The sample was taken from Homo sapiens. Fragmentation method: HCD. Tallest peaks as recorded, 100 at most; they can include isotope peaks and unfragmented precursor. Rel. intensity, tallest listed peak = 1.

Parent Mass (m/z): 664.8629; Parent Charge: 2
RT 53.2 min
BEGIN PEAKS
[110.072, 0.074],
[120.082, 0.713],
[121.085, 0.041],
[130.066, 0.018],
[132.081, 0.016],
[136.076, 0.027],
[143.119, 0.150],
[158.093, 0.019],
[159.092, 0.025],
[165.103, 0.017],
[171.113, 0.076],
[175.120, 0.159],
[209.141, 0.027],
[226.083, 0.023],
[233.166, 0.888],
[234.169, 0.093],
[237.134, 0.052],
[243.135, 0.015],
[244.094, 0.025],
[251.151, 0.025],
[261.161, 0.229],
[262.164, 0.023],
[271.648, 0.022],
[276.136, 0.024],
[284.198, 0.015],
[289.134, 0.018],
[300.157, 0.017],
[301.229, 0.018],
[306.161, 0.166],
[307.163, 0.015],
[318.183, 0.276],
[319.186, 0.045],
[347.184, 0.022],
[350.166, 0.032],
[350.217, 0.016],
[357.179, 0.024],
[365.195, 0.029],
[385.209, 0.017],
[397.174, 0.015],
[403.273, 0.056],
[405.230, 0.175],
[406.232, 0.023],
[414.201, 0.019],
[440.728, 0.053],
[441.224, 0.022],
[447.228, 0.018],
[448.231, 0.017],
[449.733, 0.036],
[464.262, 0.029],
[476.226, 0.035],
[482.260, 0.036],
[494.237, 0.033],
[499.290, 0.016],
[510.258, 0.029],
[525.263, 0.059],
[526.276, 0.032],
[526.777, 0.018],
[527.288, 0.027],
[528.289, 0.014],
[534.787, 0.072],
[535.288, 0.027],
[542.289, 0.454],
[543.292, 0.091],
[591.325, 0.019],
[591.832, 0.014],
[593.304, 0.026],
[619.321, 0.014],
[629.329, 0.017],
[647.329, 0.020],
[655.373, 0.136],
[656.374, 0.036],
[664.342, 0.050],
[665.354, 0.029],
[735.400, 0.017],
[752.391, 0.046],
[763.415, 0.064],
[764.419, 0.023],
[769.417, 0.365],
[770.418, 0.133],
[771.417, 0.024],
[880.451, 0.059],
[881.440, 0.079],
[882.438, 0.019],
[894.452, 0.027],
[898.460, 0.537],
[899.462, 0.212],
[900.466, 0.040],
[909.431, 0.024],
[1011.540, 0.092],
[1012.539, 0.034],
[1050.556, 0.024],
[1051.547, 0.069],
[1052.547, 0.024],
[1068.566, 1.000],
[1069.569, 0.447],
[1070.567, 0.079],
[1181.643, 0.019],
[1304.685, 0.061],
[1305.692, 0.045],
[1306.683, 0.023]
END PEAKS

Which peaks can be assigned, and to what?
* 175.120 = y(1)+
* 306.161 = y(2)+
* 405.230 = y(3)+
* 542.289 = y(4)+
* 655.373 = y(5)+
* 769.417 = y(6)+
* 385.209 = y(6)++
* 898.460 = y(7)+
* 449.733 = y(7)++
* 1011.540 = y(8)+
* 1068.566 = y(9)+
* 534.787 = y(9)++
* 1181.643 = y(10)+
* 591.325 = y(10)++
* 261.161 = b(2)+
* 318.183 = b(3)+
* 158.093 = y(1)-NH3+
* 289.134 = y(2)-NH3+
* 525.263 = y(4)-NH3+
* 752.391 = y(6)-NH3+
* 880.451 = y(7)-H2O+
* 881.440 = y(7)-NH3+
* 440.728 = y(7)-H2O++
* 441.224 = y(7)-NH3++
* 1050.556 = y(9)-H2O+
* 1051.547 = y(9)-NH3+
* 526.276 = y(9)-NH3++
* 233.166 = a(2)+
* 143.119 = int. IG-CO
* 171.113 = int. IG
* 209.141 = int. HV-CO
* 226.083 = int. EN-H2O
* 237.134 = int. HV
* 243.135 = int. IE
* 244.094 = int. EN
* 251.151 = int. IH
* 284.198 = int. IGI
* 300.157 = int. GIE
* 350.217 = int. IHV
* 357.179 = int. IEN
* 365.195 = int. NIH
* 414.201 = int. GIEN
* 464.262 = int. NIHV
* 494.237 = int. ENIH
* 110.072 = imm. H
* 120.082 = imm. F
* 121.085 = imm. F 13C
* 234.169 = a(2)+ 13C
* 262.164 = b(2)+ 13C
* 307.163 = y(2)+ 13C
* 319.186 = b(3)+ 13C
* 406.232 = y(3)+ 13C
* 526.777 = y(9)-NH3++ 13C
* 535.288 = y(9)++ 13C
* 543.292 = y(4)+ 13C
* 591.832 = y(10)++ 13C
* 656.374 = y(5)+ 13C
* 770.418 = y(6)+ 13C
* 771.417 = y(6)+ 13C2
* 882.438 = y(7)-NH3+ 13C
* 899.462 = y(7)+ 13C
* 900.466 = y(7)+ 13C2
* 1012.539 = y(8)+ 13C
* 1052.547 = y(9)-NH3+ 13C
* 1069.569 = y(9)+ 13C
* 1070.567 = y(9)+ 13C2

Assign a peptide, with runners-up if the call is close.
* FIGIENIHVMR, 99%